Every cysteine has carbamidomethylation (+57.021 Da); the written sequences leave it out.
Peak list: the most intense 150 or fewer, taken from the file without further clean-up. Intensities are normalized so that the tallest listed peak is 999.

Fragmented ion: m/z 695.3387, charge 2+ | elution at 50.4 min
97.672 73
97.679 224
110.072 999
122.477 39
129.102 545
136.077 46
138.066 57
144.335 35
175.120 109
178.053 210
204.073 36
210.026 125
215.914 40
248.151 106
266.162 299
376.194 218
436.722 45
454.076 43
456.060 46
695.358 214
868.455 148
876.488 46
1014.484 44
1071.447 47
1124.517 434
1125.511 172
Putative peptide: HKGGGALFMDGGSR 60%; anything else 40%
Marked peaks:
- imm(H), 110.072
- y1, 175.120
- b2-18, 248.151
- b2, 266.162
- y4, 376.194
- b10, 1014.484
- y12, 1124.517
- y12 13C, 1125.511

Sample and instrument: Organisms in this study: Leishmania tarentolae and Trypanosoma cruzi cruzi. Proteolysis: trypsin. Instrument: Q Exactive; fragmentation: HCD.